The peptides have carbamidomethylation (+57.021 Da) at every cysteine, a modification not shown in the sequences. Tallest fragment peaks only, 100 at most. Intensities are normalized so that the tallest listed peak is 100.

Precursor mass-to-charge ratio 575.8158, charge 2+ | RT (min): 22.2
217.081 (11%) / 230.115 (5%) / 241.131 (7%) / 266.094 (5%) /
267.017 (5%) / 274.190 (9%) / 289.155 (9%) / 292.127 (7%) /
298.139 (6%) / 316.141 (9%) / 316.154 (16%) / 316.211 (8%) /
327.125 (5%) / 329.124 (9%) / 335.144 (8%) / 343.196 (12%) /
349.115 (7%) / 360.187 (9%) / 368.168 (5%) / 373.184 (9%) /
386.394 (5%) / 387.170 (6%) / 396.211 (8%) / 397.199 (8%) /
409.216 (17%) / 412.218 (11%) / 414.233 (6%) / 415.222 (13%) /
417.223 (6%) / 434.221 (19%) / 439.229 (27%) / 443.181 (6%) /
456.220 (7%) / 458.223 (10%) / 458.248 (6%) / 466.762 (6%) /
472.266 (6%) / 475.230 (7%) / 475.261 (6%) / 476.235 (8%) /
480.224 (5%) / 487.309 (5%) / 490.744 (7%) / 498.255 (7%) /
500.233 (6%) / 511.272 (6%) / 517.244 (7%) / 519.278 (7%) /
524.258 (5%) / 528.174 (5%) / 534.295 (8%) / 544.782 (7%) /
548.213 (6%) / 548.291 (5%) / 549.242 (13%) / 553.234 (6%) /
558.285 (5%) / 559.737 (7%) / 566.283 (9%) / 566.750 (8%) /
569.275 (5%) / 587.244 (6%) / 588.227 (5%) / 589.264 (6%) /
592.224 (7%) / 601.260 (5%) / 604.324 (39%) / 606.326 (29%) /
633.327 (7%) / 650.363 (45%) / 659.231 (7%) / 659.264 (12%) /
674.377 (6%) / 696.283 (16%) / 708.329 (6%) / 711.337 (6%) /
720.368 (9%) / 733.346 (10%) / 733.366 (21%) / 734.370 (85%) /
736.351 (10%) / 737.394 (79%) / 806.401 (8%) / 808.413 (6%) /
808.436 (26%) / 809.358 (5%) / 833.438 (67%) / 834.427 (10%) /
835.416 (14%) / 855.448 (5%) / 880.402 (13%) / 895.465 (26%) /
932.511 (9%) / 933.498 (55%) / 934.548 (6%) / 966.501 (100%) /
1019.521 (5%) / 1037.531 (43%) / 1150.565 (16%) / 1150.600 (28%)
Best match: IAASASQLYAR (confidence 0.99)
Calculated monoisotopic mass: 1149.6142 Da
Precursor error: +2.5 ppm
Intensity explained: 31%
Bond coverage: 7 of 10
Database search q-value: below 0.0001
Protein: NAD(P) transhydrogenase subunit alpha part 1 (pntA, Q579I9)
Observed mass: 1149.617 Da
Residues whose order the peaks leave open: Q7-L8, Y9-R11
Marked peaks: 966.50 (y9); 737.39 (y6); 650.36 (y5); 1037.53 (y10); 439.23 (y8-H2O++); 895.47 (y8); 808.44 (y7); 409.22 (y3); 343.20 (b4); 720.37 (y6-NH3); 396.21 (y7-NH3++); 633.33 (y5-NH3); 519.28 (y10++); 414.23 (b5); 1019.52 (y10-H2O); 230.12 (int(AAS))

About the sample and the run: The sample is from Brucella abortus. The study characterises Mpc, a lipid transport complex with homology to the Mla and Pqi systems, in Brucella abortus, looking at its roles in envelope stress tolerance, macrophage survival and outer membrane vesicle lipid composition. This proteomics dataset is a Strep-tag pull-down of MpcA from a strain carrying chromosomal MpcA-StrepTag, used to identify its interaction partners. Peptides were produced with trypsin as the protease. The mass spectrometer used for acquisition was timsTOF Pro.